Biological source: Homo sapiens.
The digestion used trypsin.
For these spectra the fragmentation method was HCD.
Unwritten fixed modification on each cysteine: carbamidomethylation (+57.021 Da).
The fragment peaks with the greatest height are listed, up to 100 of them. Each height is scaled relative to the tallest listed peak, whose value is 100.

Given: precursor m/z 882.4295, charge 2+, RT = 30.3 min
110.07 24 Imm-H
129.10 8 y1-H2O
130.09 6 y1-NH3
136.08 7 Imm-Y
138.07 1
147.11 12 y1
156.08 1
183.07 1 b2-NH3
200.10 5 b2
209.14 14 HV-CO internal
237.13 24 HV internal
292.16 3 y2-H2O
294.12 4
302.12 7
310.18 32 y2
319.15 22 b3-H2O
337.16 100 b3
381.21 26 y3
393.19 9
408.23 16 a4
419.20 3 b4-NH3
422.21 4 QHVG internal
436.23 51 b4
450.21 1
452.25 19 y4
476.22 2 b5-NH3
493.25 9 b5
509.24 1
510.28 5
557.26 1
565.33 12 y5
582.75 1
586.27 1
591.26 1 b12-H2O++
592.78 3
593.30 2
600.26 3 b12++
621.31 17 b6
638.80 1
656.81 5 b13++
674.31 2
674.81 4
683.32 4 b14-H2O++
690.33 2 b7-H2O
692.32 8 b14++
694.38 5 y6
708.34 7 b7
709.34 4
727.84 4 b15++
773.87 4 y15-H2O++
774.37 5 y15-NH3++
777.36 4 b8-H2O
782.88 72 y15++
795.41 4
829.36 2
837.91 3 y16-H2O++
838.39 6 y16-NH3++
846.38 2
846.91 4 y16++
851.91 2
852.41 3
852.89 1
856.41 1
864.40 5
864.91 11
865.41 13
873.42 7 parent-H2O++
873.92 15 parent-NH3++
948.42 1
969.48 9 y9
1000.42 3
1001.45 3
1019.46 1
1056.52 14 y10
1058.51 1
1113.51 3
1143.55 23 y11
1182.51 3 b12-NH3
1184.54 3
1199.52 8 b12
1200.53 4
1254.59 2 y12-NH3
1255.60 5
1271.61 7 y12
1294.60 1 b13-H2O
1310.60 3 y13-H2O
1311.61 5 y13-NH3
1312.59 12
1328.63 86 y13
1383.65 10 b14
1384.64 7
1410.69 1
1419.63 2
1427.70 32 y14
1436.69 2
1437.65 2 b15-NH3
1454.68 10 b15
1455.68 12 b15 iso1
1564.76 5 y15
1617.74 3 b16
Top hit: AQHVGQSSSSTELAAYK
Match confidence: 0.99
PTMs: none
Precursor mass error: -2.3 ppm
Share of listed intensity explained: 85%
Observed mass: 1762.844 Da
Stretches of unproven order: S9-T11